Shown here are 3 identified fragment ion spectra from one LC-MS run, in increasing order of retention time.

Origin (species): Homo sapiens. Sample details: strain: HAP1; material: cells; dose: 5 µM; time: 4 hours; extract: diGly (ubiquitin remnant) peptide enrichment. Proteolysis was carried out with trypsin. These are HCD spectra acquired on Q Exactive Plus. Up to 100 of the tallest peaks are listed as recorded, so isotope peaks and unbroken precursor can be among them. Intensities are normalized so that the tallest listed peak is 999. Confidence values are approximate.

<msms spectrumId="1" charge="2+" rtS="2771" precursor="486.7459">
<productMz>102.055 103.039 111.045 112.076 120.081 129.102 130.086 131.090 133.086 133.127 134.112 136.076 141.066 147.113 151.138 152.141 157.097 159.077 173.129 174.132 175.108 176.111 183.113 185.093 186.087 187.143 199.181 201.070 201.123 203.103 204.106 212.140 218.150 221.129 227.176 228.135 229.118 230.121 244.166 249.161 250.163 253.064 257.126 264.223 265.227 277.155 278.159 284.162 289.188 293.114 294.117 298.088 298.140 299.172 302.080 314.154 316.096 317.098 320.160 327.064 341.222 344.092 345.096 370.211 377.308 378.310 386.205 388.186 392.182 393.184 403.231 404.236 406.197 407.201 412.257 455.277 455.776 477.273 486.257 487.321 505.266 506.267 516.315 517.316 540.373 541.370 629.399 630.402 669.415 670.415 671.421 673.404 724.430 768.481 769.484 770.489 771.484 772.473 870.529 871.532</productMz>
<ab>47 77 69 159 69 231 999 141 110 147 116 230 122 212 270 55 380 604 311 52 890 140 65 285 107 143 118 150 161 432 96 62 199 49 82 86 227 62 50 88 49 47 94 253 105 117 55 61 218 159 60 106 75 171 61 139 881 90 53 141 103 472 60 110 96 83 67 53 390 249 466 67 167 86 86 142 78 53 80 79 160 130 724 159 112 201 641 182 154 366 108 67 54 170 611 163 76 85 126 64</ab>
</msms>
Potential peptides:
  DC[+125.0477]LINAAK, 90%
Peak identities: 129.10 y1-H2O, 130.09 y1-NH3, 131.09 y1-NH3 13C, 147.11 y1, 201.12 y2-NH3, 218.15 y2, 257.13 int(NAA), 289.19 y3, 299.17 int(INA), 316.10 a2, 317.10 a2 13C, 341.22 int(LIN), 344.09 b2, 345.10 b2 13C, 370.21 int(INAA), 386.21 y4-NH3, 403.23 y4, 404.24 y4 13C, 412.26 int(LINA), 516.32 y5, 517.32 y5 13C, 629.40 y6, 630.40 y6 13C

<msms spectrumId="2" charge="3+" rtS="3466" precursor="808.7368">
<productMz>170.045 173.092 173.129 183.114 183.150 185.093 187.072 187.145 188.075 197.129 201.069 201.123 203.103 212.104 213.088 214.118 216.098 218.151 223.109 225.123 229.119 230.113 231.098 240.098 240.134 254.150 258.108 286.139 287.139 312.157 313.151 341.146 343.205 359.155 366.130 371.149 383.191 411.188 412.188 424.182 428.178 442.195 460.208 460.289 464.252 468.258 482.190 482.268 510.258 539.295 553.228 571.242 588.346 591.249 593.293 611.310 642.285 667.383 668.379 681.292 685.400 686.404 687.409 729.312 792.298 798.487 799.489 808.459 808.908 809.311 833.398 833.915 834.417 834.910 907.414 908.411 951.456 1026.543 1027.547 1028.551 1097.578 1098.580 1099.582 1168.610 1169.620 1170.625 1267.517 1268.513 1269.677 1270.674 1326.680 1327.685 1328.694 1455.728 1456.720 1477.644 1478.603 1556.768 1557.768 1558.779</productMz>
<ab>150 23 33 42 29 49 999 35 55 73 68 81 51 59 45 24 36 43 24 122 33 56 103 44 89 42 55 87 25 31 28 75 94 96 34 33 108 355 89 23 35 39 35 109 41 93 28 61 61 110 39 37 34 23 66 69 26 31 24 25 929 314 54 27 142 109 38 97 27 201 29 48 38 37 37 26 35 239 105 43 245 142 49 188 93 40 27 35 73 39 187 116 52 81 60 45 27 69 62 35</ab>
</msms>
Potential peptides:
  [-17.0265]-QLGEVTEQTEGTAAC[+125.0477]IPQK[+114.0429]AK, 90%
Peak identities: 173.09 int(TA), 187.07 int(GE), 188.08 int(GE) 13C, 197.13 a2, 201.12 y2-NH3, 203.10 int(TE-CO), 212.10 int(QT-H2O), 213.09 int(TE-H2O), 218.15 y2, 225.12 b2, 229.12 int(EV), 230.11 int(QT), 231.10 int(TE), 240.10 int(EQ-H2O), 254.15 a3, 258.11 int(EQ), 286.14 int(GEV), 341.15 int(TEQ-H2O), 343.21 y5^2+, 359.16 int(TEQ), 383.19 a4, 411.19 b4, 412.19 b4 13C, 460.21 int(TEQT), 460.29 y3, 468.26 int(PQK[+114.0429]), 510.26 b5, 539.30 int(PQK[+114.0429]A), 588.35 y4, 593.29 b6-H2O, 611.31 b6, 685.40 y5, 686.40 y5 13C, 687.41 y5 13C2, 798.49 y6, 799.49 y6 13C, 833.92 y14-H2O^2+, 834.42 y14-H2O^2+ 13C, 951.46 b9-H2O, 1026.54 y7, 1027.55 y7 13C, 1028.55 y7 13C2, 1097.58 y8, 1098.58 y8 13C, 1099.58 y8 13C2, 1168.61 y9, 1169.62 y9 13C, 1170.63 y9 13C2, 1269.68 y10, 1270.67 y10 13C, 1326.68 y11, 1327.69 y11 13C, 1328.69 y11 13C2, 1455.73 y12, 1456.72 y12 13C, 1556.77 y13, 1557.77 y13 13C, 1558.78 y13 13C2

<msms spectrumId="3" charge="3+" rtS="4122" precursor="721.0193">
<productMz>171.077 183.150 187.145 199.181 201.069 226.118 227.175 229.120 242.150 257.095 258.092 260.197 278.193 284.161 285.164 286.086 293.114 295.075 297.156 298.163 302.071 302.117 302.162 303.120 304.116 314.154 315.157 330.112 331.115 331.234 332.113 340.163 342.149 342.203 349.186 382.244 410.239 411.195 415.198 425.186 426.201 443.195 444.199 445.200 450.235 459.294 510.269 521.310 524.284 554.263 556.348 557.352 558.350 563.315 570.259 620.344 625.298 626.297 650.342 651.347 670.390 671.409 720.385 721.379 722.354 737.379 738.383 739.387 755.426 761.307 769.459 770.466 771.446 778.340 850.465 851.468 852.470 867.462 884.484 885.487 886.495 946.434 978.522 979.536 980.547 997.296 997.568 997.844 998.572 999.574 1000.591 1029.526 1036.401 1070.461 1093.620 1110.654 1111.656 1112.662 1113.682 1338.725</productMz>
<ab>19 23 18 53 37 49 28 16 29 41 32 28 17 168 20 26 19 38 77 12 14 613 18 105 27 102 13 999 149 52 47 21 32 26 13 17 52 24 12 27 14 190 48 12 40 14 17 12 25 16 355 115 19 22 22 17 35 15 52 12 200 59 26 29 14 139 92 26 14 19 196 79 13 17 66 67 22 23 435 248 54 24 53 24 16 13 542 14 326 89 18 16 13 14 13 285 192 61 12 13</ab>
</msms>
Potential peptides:
  TNGDNYLYEIQLSSITSSR, 90%
Bonds covered: 9 of 18 | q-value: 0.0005 | Stretches of unproven order: T1-L7, Y8-E9, S17-R19
Peak identities: 349.19 y3, 450.24 y4, 563.32 y5, 650.34 y6, 651.35 y6 13C, 737.38 y7, 738.38 y7 13C, 739.39 y7 13C2, 761.31 b7-NH3, 778.34 b7, 850.47 y8, 851.47 y8 13C, 852.47 y8 13C2, 978.52 y9, 1070.46 b9